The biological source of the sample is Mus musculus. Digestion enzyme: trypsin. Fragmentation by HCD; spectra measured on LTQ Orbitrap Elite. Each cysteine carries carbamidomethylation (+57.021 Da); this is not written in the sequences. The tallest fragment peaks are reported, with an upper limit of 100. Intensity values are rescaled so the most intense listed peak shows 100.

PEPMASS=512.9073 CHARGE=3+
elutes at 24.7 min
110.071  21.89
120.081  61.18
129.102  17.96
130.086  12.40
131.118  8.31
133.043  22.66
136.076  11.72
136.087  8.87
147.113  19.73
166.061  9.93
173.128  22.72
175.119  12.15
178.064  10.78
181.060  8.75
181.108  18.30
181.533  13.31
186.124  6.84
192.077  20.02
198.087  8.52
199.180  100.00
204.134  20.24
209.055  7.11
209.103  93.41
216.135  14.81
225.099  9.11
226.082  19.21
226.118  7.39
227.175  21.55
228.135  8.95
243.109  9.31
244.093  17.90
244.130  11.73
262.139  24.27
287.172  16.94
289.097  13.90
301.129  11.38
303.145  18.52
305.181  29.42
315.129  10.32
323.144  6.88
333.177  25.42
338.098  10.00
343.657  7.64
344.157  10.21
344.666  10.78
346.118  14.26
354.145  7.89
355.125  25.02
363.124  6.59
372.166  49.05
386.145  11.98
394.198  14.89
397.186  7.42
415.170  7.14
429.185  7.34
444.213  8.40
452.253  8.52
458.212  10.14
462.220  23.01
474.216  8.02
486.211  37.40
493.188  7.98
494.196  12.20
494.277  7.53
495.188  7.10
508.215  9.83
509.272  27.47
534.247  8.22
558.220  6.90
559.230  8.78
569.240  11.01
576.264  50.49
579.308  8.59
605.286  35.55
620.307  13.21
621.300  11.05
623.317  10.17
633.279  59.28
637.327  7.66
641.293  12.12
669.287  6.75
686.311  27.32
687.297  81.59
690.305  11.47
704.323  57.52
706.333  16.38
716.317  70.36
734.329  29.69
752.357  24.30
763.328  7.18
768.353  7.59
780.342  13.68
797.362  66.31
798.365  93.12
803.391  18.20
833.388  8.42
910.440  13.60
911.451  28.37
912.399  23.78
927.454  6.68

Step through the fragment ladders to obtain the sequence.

The precursor's neutral mass is 1535.700 Da, given m/z 512.9073 and charge 3+.

y series, C-terminal residue first, counted from water plus a proton (19.018):
y1 147.113: +128.095 = K
y2 262.139: +115.026 = possibly D
y3 333.177: +71.038 = A
y4 462.220: +129.043 = E
y5 576.264: +114.044 = N
y6 704.323: +128.059 = Q
y7 803.391: +99.068 = V
From the last y ion up to MH+: 733.32 = a gap of unknown composition

b ladder from the N-terminus, baseline proton = 1.007:
b2 209.103: +208.096 = a gap that fits A + H (order open)
b3 372.166: +163.063 = Y
b4 429.185: +57.019 = G
b5 486.211: +57.026 = G
b6 633.279: +147.068 = F
b7 734.329: +101.050 = T
b8 833.388: +99.059 = V

Sequence with mass gaps: (208.096 Da)YGGFTVQNEA(115.026 Da)K.

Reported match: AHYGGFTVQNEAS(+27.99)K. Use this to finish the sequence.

AH accounts for the 208.096 gap (calc. 208.096).
S(+27.99) accounts for the 115.026 gap (calc. 115.027).
Calculated mass 1535.700 Da; observed 1535.700 Da.

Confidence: 90%
Labelled peaks: b2 = 209.10, y6-NH3 = 687.30, b7-H2O = 716.32, F immonium = 120.08, b6 = 633.28, y6 = 704.32, y5 = 576.26, b3 = 372.17, b5 = 486.21, a6 = 605.29, b7 = 734.33, y6-H2O = 686.31, y3 = 333.18, y2 = 262.14, y4 = 462.22, H immonium = 110.07, y1 = 147.11, int(NE-H2O) = 226.08, a2 = 181.11, y7 = 803.39, y1-H2O = 129.10, int(NE) = 244.09, a7 = 706.33, y1-NH3 = 130.09, y2-H2O = 244.13, Y immonium = 136.08, int(HY) = 301.13, int(NEA) = 315.13, a5 = 458.21, int(QN) = 243.11, int(VQ) = 228.14, y5-NH3 = 559.23, b8 = 833.39, y4-H2O = 444.21, y6-H2O²⁺ = 343.66, b4 = 429.19, int(HYGG) = 415.17